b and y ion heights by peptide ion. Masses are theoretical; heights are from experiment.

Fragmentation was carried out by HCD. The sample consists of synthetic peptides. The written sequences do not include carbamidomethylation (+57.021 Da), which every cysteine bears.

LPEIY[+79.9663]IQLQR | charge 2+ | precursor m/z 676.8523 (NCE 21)
-----
m/z: 175.1190 | I: 0.070 | assignment: y1
m/z: 211.1441 | I: 0.090 | assignment: b2
m/z: 303.1775 | I: 0.070 | assignment: y2
m/z: 340.1867 | I: 0.120 | assignment: b3
m/z: 416.2616 | I: 0.080 | assignment: y3
m/z: 453.2708 | I: 0.090 | assignment: b4
m/z: 544.3202 | I: 0.090 | assignment: y4
m/z: 571.7839 | I: 0.190 | assignment: y8(2+)
m/z: 620.3103 | I: 1.000 | assignment: y9(2+)
m/z: 657.4042 | I: 0.110 | assignment: y5
m/z: 696.3004 | I: 0.090 | assignment: b5
m/z: 809.3845 | I: 0.060 | assignment: b6
m/z: 900.4339 | I: 0.170 | assignment: y6
m/z: 937.4431 | I: 0.060 | assignment: b7
m/z: 1013.5179 | I: 0.120 | assignment: y7
m/z: 1050.5271 | I: 0.040 | assignment: b8
m/z: 1142.5605 | I: 0.080 | assignment: y8
m/z: 1178.5857 | I: 0.030 | assignment: b9
m/z: 1239.6133 | I: 0.010 | assignment: y9
-----

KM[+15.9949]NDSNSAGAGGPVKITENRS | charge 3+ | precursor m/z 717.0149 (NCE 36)
-----
m/z: 106.0499 | I: 0.015 | assignment: y1
m/z: 262.1510 | I: 0.045 | assignment: y2
m/z: 276.1376 | I: 0.119 | assignment: b2
m/z: 376.1939 | I: 0.538 | assignment: y3
m/z: 397.1609 | I: 0.090 | assignment: b7(2+)
m/z: 424.2352 | I: 0.209 | assignment: y7(2+)
m/z: 432.6794 | I: 0.030 | assignment: b8(2+)
m/z: 461.1902 | I: 0.090 | assignment: b9(2+)
m/z: 473.7694 | I: 0.015 | assignment: y8(2+)
m/z: 496.7087 | I: 0.030 | assignment: b10(2+)
m/z: 505.2365 | I: 0.194 | assignment: y4
m/z: 522.2958 | I: 0.194 | assignment: y9(2+)
m/z: 525.2195 | I: 0.045 | assignment: b11(2+)
m/z: 550.8066 | I: 0.179 | assignment: y10(2+)
m/z: 553.7302 | I: 0.030 | assignment: b12(2+)
m/z: 579.3173 | I: 0.254 | assignment: y11(2+)
m/z: 592.2396 | I: 0.030 | assignment: b5
m/z: 606.2842 | I: 0.940 | assignment: y5
m/z: 614.8359 | I: 0.149 | assignment: y12(2+)
m/z: 643.3466 | I: 0.284 | assignment: y13(2+)
m/z: 678.8651 | I: 0.194 | assignment: y14(2+)
m/z: 706.2825 | I: 0.075 | assignment: b6
m/z: 719.3682 | I: 1.000 | assignment: y6
m/z: 722.3812 | I: 0.209 | assignment: y15(2+)
m/z: 772.3803 | I: 0.030 | assignment: b16(2+)
m/z: 779.4026 | I: 0.119 | assignment: y16(2+)
m/z: 793.3145 | I: 0.060 | assignment: b7
m/z: 822.9186 | I: 0.254 | assignment: y17(2+)
m/z: 847.4632 | I: 0.567 | assignment: y7
m/z: 864.3516 | I: 0.045 | assignment: b8
m/z: 880.4321 | I: 0.105 | assignment: y18(2+)
m/z: 921.3730 | I: 0.060 | assignment: b9
m/z: 937.4536 | I: 0.194 | assignment: y19(2+)
m/z: 946.5316 | I: 0.105 | assignment: y8
m/z: 992.4102 | I: 0.030 | assignment: b10
m/z: 1010.9713 | I: 0.060 | assignment: y20(2+)
m/z: 1049.4316 | I: 0.015 | assignment: b11
m/z: 1100.6058 | I: 0.090 | assignment: y10
m/z: 1106.4531 | I: 0.075 | assignment: b12
m/z: 1157.6273 | I: 0.179 | assignment: y11
m/z: 1228.6644 | I: 0.045 | assignment: y12
m/z: 1285.6859 | I: 0.119 | assignment: y13
m/z: 1302.5743 | I: 0.015 | assignment: b14
m/z: 1356.7230 | I: 0.030 | assignment: y14
-----

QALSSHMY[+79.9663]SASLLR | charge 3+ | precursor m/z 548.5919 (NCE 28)
-----
m/z: 175.1190 | I: 0.110 | assignment: y1
m/z: 200.1030 | I: 0.060 | assignment: b2
m/z: 288.2030 | I: 0.080 | assignment: y2
m/z: 401.2871 | I: 0.110 | assignment: y3
m/z: 488.3191 | I: 0.310 | assignment: y4
m/z: 510.7328 | I: 0.150 | assignment: y8(2+)
m/z: 559.3562 | I: 0.130 | assignment: y5
m/z: 579.2623 | I: 0.340 | assignment: y9(2+)
m/z: 622.7783 | I: 0.320 | assignment: y10(2+)
m/z: 646.3882 | I: 0.270 | assignment: y6
m/z: 666.2943 | I: 1.000 | assignment: y11(2+)
m/z: 722.8364 | I: 0.430 | assignment: y12(2+)
m/z: 758.3549 | I: 0.160 | assignment: y13(2+)
m/z: 889.4179 | I: 0.270 | assignment: y7
m/z: 1020.4584 | I: 0.240 | assignment: y8
-----

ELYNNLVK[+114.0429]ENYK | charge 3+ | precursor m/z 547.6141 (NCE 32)
-----
m/z: 147.1128 | I: 0.280 | assignment: y1
m/z: 243.1339 | I: 0.170 | assignment: b2
m/z: 310.1761 | I: 0.160 | assignment: y2
m/z: 398.2034 | I: 0.280 | assignment: y5(2+)
m/z: 424.2191 | I: 0.250 | assignment: y3
m/z: 447.7376 | I: 0.230 | assignment: y6(2+)
m/z: 504.2797 | I: 0.110 | assignment: y7(2+)
m/z: 553.2617 | I: 0.520 | assignment: y4
m/z: 561.3011 | I: 0.070 | assignment: y8(2+)
m/z: 618.3226 | I: 0.070 | assignment: y9(2+)
m/z: 634.2831 | I: 0.070 | assignment: b5
m/z: 699.8542 | I: 0.100 | assignment: y10(2+)
m/z: 747.3672 | I: 0.080 | assignment: b6
m/z: 795.3995 | I: 1.000 | assignment: y5
m/z: 894.4680 | I: 0.750 | assignment: y6
m/z: 1007.5520 | I: 0.230 | assignment: y7
m/z: 1121.5950 | I: 0.120 | assignment: y8
-----

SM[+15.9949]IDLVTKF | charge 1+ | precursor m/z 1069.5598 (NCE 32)
-----
m/z: 235.0747 | I: 0.660 | assignment: b2
m/z: 294.1812 | I: 0.210 | assignment: y2
m/z: 348.1588 | I: 0.210 | assignment: b3
m/z: 395.2289 | I: 0.290 | assignment: y3
m/z: 463.1857 | I: 1.000 | assignment: b4
m/z: 494.2973 | I: 0.160 | assignment: y4
m/z: 576.2698 | I: 0.380 | assignment: b5
m/z: 607.3813 | I: 0.150 | assignment: y5
m/z: 675.3382 | I: 0.090 | assignment: b6
m/z: 722.4083 | I: 0.040 | assignment: y6
-----

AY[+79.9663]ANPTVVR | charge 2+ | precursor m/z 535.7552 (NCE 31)
-----
m/z: 175.1190 | I: 0.120 | assignment: y1
m/z: 274.1874 | I: 0.120 | assignment: y2
m/z: 286.1818 | I: 0.040 | assignment: y5(2+)
m/z: 315.0740 | I: 0.670 | assignment: b2
m/z: 373.2558 | I: 0.060 | assignment: y3
m/z: 386.1112 | I: 0.240 | assignment: b3
m/z: 474.3035 | I: 0.070 | assignment: y4
m/z: 500.1541 | I: 0.130 | assignment: b4
m/z: 571.3562 | I: 1.000 | assignment: y5
m/z: 685.3992 | I: 0.320 | assignment: y6
m/z: 756.4363 | I: 0.620 | assignment: y7
m/z: 999.4659 | I: 0.070 | assignment: y8
-----

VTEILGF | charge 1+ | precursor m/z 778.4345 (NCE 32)
-----
m/z: 166.0863 | I: 0.088 | assignment: y1
m/z: 201.1234 | I: 0.225 | assignment: b2
m/z: 223.1077 | I: 0.088 | assignment: y2
m/z: 330.1660 | I: 1.000 | assignment: b3
m/z: 336.1918 | I: 0.100 | assignment: y3
m/z: 443.2500 | I: 0.550 | assignment: b4
m/z: 449.2758 | I: 0.025 | assignment: y4
m/z: 556.3341 | I: 0.038 | assignment: b5
m/z: 613.3555 | I: 0.050 | assignment: b6
-----

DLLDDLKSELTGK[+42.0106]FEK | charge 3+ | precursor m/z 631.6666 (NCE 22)
-----
m/z: 147.1128 | I: 0.010 | assignment: y1
m/z: 229.1183 | I: 0.240 | assignment: b2
m/z: 342.2024 | I: 0.060 | assignment: b3
m/z: 376.2029 | I: 0.010 | assignment: y6(2+)
m/z: 432.7449 | I: 0.020 | assignment: y7(2+)
m/z: 457.2293 | I: 0.020 | assignment: b4
m/z: 571.8006 | I: 0.010 | assignment: b10(2+)
m/z: 604.8297 | I: 0.010 | assignment: y10(2+)
m/z: 622.3245 | I: 0.040 | assignment: b11(2+)
m/z: 650.3508 | I: 0.080 | assignment: y5
m/z: 661.3718 | I: 0.050 | assignment: y11(2+)
m/z: 718.8852 | I: 0.080 | assignment: y12(2+)
m/z: 751.3985 | I: 0.080 | assignment: y6
m/z: 776.3987 | I: 0.530 | assignment: y13(2+)
m/z: 832.9407 | I: 1.000 | assignment: y14(2+)
m/z: 864.4825 | I: 0.030 | assignment: y7
m/z: 1029.5099 | I: 0.050 | assignment: b9
m/z: 1080.5571 | I: 0.010 | assignment: y9
m/z: 1142.5940 | I: 0.010 | assignment: b10
-----

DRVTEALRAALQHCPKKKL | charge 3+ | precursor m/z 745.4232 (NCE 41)
-----
m/z: 132.1019 | I: 0.090 | assignment: y1
m/z: 260.1969 | I: 0.690 | assignment: y2
m/z: 272.1353 | I: 0.210 | assignment: b2
m/z: 336.6692 | I: 0.030 | assignment: b6(2+)
m/z: 388.2918 | I: 0.230 | assignment: y3
m/z: 471.2618 | I: 0.110 | assignment: b8(2+)
m/z: 542.2989 | I: 0.140 | assignment: b10(2+)
m/z: 598.8409 | I: 0.270 | assignment: b11(2+)
m/z: 601.2940 | I: 0.240 | assignment: b5
m/z: 613.4396 | I: 0.100 | assignment: y5
m/z: 662.8702 | I: 1.000 | assignment: b12(2+)
m/z: 672.3311 | I: 0.210 | assignment: b6
m/z: 731.3997 | I: 0.580 | assignment: b13(2+)
m/z: 785.4152 | I: 0.110 | assignment: b7
m/z: 811.4150 | I: 0.180 | assignment: b14(2+)
m/z: 859.9414 | I: 0.060 | assignment: b15(2+)
m/z: 923.9889 | I: 0.190 | assignment: b16(2+)
m/z: 988.0364 | I: 0.100 | assignment: b17(2+)
m/z: 1038.5876 | I: 0.080 | assignment: y8
m/z: 1151.6718 | I: 0.100 | assignment: y9
-----

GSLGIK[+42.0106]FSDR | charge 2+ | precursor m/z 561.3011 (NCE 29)
-----
m/z: 145.0608 | I: 0.040 | assignment: b2
m/z: 175.1190 | I: 0.110 | assignment: y1
m/z: 258.1448 | I: 0.040 | assignment: b3
m/z: 290.1459 | I: 0.050 | assignment: y2
m/z: 315.1663 | I: 0.240 | assignment: b4
m/z: 347.6796 | I: 0.120 | assignment: y5(2+)
m/z: 377.1779 | I: 0.180 | assignment: y3
m/z: 404.2216 | I: 0.120 | assignment: y6(2+)
m/z: 428.2504 | I: 0.060 | assignment: b5
m/z: 432.7323 | I: 0.110 | assignment: y7(2+)
m/z: 489.2744 | I: 0.300 | assignment: y8(2+)
m/z: 524.2463 | I: 0.560 | assignment: y4
m/z: 532.7904 | I: 0.010 | assignment: y9(2+)
m/z: 598.3559 | I: 0.020 | assignment: b6
m/z: 694.3519 | I: 1.000 | assignment: y5
m/z: 807.4359 | I: 0.220 | assignment: y6
m/z: 864.4574 | I: 0.910 | assignment: y7
m/z: 977.5414 | I: 0.060 | assignment: y8
-----

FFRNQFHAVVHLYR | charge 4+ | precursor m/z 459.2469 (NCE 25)
-----
m/z: 175.1190 | I: 0.110 | assignment: y1
m/z: 226.1263 | I: 0.010 | assignment: b3(2+)
m/z: 226.1368 | I: 0.110 | assignment: y3(2+)
m/z: 283.1477 | I: 0.020 | assignment: b4(2+)
m/z: 294.6663 | I: 0.240 | assignment: y4(2+)
m/z: 295.1441 | I: 0.010 | assignment: b2
m/z: 332.1909 | I: 0.160 | assignment: y8(3+)
m/z: 338.1823 | I: 0.460 | assignment: y2
m/z: 344.2005 | I: 0.110 | assignment: y5(2+)
m/z: 347.1770 | I: 0.090 | assignment: b5(2+)
m/z: 381.2137 | I: 0.080 | assignment: y9(3+)
m/z: 393.7347 | I: 0.060 | assignment: y6(2+)
m/z: 420.7112 | I: 0.020 | assignment: b6(2+)
m/z: 423.8999 | I: 0.010 | assignment: y10(3+)
m/z: 429.2532 | I: 0.430 | assignment: y7(2+)
m/z: 451.2664 | I: 1.000 | assignment: y3
m/z: 461.9142 | I: 0.410 | assignment: y11(3+)
m/z: 489.2407 | I: 0.220 | assignment: b7(2+)
m/z: 497.7827 | I: 0.720 | assignment: y8(2+)
m/z: 499.6018 | I: 0.040 | assignment: b12(3+)
m/z: 513.9479 | I: 0.220 | assignment: y12(3+)
m/z: 524.7592 | I: 0.410 | assignment: b8(2+)
m/z: 562.9707 | I: 0.500 | assignment: y13(3+)
m/z: 565.2881 | I: 0.040 | assignment: b4
m/z: 571.3169 | I: 0.100 | assignment: y9(2+)
m/z: 574.2934 | I: 0.600 | assignment: b9(2+)
m/z: 588.3253 | I: 0.280 | assignment: y4
m/z: 623.8276 | I: 0.740 | assignment: b10(2+)
m/z: 687.3937 | I: 0.110 | assignment: y5
m/z: 692.3677 | I: 0.210 | assignment: y11(2+)
m/z: 693.3467 | I: 0.260 | assignment: b5
m/z: 786.4621 | I: 0.130 | assignment: y6
m/z: 840.4152 | I: 0.150 | assignment: b6
m/z: 857.4992 | I: 0.110 | assignment: y7
m/z: 1048.5111 | I: 0.010 | assignment: b8
m/z: 1246.6479 | I: 0.030 | assignment: b10
-----

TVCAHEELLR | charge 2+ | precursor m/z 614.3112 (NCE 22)
-----
m/z: 175.1190 | I: 0.070 | assignment: y1
m/z: 201.1234 | I: 0.140 | assignment: b2
m/z: 288.2030 | I: 0.030 | assignment: y2
m/z: 361.1540 | I: 0.110 | assignment: b3
m/z: 398.7192 | I: 0.020 | assignment: y6(2+)
m/z: 401.2871 | I: 0.030 | assignment: y3
m/z: 432.1911 | I: 0.040 | assignment: b4
m/z: 434.2378 | I: 0.040 | assignment: y7(2+)
m/z: 514.2531 | I: 1.000 | assignment: y8(2+)
m/z: 530.3297 | I: 0.040 | assignment: y4
m/z: 563.7873 | I: 0.080 | assignment: y9(2+)
m/z: 569.2501 | I: 0.070 | assignment: b5
m/z: 659.3723 | I: 0.110 | assignment: y5
m/z: 698.2927 | I: 0.060 | assignment: b6
m/z: 796.4312 | I: 0.180 | assignment: y6
m/z: 827.3352 | I: 0.030 | assignment: b7
m/z: 867.4683 | I: 0.120 | assignment: y7
m/z: 1027.4989 | I: 0.350 | assignment: y8
m/z: 1053.5034 | I: 0.030 | assignment: b9
-----

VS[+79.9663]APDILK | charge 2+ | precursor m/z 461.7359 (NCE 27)
-----
m/z: 147.1128 | I: 0.300 | assignment: y1
m/z: 260.1969 | I: 0.260 | assignment: y2
m/z: 267.0740 | I: 0.190 | assignment: b2
m/z: 293.1840 | I: 0.510 | assignment: y5(2+)
m/z: 328.7025 | I: 0.020 | assignment: y6(2+)
m/z: 338.1112 | I: 0.020 | assignment: b3
m/z: 373.2809 | I: 0.270 | assignment: y3
m/z: 488.3079 | I: 0.080 | assignment: y4
m/z: 550.1909 | I: 0.020 | assignment: b5
m/z: 585.3607 | I: 1.000 | assignment: y5
m/z: 656.3978 | I: 0.550 | assignment: y6
m/z: 823.3961 | I: 0.580 | assignment: y7
-----

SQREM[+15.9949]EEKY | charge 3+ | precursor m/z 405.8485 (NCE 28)
-----
m/z: 182.0812 | I: 0.320 | assignment: y1
m/z: 186.6031 | I: 0.060 | assignment: b3(2+)
m/z: 216.0979 | I: 0.170 | assignment: b2
m/z: 251.1244 | I: 0.070 | assignment: b4(2+)
m/z: 310.1761 | I: 0.200 | assignment: y2
m/z: 324.6421 | I: 0.050 | assignment: b5(2+)
m/z: 372.1990 | I: 0.060 | assignment: b3
m/z: 389.1634 | I: 0.040 | assignment: b6(2+)
m/z: 439.2187 | I: 0.130 | assignment: y3
m/z: 500.7238 | I: 1.000 | assignment: y7(2+)
m/z: 517.7322 | I: 0.040 | assignment: b8(2+)
m/z: 564.7531 | I: 0.460 | assignment: y8(2+)
m/z: 568.2613 | I: 0.130 | assignment: y4
m/z: 648.2770 | I: 0.040 | assignment: b5
m/z: 715.2967 | I: 0.040 | assignment: y5
m/z: 777.3196 | I: 0.040 | assignment: b6
m/z: 844.3393 | I: 0.020 | assignment: y6
m/z: 906.3622 | I: 0.080 | assignment: b7
-----